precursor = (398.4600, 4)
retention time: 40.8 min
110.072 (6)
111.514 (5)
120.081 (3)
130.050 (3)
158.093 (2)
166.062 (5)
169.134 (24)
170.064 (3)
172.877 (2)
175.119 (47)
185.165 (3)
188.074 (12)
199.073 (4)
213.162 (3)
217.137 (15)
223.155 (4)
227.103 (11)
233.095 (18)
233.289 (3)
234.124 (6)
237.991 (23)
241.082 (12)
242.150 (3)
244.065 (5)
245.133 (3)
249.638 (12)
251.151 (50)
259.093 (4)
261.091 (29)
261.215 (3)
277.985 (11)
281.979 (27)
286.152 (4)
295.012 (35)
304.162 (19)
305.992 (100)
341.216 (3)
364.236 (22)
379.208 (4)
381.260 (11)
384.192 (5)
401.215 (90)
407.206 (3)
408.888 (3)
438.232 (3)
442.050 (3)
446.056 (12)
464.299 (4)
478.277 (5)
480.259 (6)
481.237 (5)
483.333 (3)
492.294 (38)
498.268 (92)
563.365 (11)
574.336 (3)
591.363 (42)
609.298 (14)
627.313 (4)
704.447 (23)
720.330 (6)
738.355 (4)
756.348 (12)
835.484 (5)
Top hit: IHLQVLMEEPPER
Confidence: 0.90
Mods: none | Calculated monoisotopic mass: 1589.8236 Da | Error: -7.9 ppm | Share of listed intensity explained: 66% | Species: Homo sapiens
Annotation:
110.072,H immonium
158.093,y1-NH3
175.119,y1
185.165,int VL-CO
213.162,int VL
217.137,int LM-CO
223.155,a2
227.103,int EP
233.095,int ME-CO
241.082,int EE-H2O
242.150,int LQ
245.133,int LM
249.638,y4 2+
251.151,b2
259.093,int EE
261.091,int ME
286.152,y2-H2O
304.162,y2
341.216,int LQV
364.236,b3
379.208,int HLQ
384.192,y3-NH3
401.215,y3
464.299,a4
478.277,int HLQV
480.259,y4-H2O
481.237,y4-NH3
492.294,b4
498.268,y4
563.365,a5
574.336,b5-NH3
591.363,b5
609.298,y5-H2O
627.313,y5
704.447,b6
756.348,y6
835.484,b7

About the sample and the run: Origin (species): Homo sapiens. Digested with trypsin. How were the ions fragmented? By HCD.